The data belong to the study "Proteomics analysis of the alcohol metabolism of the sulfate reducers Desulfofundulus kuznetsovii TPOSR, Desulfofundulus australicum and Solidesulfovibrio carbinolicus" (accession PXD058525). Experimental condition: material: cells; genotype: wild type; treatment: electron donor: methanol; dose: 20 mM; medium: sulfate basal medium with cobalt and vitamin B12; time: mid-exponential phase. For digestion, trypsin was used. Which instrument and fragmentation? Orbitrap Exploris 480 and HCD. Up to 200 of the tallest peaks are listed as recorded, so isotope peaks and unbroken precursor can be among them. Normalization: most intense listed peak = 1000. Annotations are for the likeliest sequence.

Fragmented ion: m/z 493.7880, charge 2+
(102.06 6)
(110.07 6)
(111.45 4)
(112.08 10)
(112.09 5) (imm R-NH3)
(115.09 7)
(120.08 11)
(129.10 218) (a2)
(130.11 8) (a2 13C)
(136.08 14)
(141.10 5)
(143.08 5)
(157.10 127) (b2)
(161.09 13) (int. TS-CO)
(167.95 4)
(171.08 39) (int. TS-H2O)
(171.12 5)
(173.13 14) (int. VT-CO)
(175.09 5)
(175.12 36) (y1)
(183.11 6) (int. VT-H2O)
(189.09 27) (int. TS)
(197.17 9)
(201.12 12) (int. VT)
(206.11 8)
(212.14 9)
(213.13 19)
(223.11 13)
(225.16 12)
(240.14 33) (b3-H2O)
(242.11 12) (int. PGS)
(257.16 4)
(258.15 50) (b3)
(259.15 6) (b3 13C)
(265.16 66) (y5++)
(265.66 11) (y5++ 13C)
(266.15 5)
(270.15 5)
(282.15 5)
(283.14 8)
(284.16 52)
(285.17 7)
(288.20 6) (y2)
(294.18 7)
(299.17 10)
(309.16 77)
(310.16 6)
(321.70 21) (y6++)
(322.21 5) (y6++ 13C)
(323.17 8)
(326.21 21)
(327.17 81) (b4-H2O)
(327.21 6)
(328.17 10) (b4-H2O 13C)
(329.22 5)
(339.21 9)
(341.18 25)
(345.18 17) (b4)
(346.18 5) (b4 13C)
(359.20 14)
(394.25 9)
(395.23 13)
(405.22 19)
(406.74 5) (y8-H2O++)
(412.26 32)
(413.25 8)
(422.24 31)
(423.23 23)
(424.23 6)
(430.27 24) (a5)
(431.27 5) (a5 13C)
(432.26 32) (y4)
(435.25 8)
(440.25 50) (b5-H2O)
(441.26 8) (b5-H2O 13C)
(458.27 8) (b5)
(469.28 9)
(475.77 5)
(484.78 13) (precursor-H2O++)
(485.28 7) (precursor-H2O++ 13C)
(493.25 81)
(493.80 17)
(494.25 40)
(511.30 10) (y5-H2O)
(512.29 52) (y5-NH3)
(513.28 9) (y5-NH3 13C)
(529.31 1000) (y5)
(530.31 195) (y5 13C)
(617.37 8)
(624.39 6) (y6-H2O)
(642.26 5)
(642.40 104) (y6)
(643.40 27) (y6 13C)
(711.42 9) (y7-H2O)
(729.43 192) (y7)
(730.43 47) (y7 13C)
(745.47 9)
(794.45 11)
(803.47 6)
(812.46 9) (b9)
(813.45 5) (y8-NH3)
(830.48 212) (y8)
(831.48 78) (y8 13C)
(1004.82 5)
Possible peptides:
#1 GVTSLPGSLR | very strong
Modified residues: none; Monoisotopic mass: 985.5556 Da; Explained intensity: 79%; Bond coverage: 7 of 9; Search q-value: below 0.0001; Protein match: Glutamine synthetase (C3Y92_17390, A0A4P6HRP6); Order not shown by the fragments: G1-V2, G7-S8